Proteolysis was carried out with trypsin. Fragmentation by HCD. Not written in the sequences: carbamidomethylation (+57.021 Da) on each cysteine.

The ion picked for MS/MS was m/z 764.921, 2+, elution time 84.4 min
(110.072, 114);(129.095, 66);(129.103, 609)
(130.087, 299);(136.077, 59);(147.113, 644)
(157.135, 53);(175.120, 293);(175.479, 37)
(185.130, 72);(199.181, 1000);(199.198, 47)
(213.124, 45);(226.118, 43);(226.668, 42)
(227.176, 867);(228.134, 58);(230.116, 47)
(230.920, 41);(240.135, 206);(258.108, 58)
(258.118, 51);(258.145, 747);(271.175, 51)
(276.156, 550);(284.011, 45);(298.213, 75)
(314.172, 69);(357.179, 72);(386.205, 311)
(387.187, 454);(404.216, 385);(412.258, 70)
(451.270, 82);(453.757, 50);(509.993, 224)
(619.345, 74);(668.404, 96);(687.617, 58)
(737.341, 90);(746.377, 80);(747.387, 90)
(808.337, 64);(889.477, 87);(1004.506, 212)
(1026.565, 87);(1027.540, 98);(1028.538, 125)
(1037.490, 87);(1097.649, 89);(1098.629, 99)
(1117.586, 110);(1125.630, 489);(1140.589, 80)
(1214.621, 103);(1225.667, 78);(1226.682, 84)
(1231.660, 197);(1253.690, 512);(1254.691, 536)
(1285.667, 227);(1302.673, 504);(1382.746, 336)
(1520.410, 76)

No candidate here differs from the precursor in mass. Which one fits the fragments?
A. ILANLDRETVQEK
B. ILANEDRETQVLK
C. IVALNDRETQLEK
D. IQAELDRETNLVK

Final answer: A, ILANLDRETVQEK. Matching the b and y ions to the spectrum gives 14 for A, 7 for B, 6 for C and 2 for D.

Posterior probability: 99%
Fragment matches:
- a2, 199.181
- b2, 227.176
- y2-H2O, 258.145
- y1, 147.113
- y1-H2O, 129.103
- y2, 276.156
- b11+i, 1254.691
- b11, 1253.690
- y11, 1302.673
- b10, 1125.630
- y3-NH3, 387.187
- y3, 404.216
- b12, 1382.746
- y3-H2O, 386.205
- y1-NH3, 130.087
- y8, 1004.506
- y9, 1117.586
- b9, 1026.565
- y7, 889.477
- b3, 298.213
- int. LA, 185.130
- int. VQE, 357.179
- b4, 412.258
- int. QE, 258.108
- int. NL, 228.134
- int. LA-CO, 157.135
- int. QE-CO, 230.116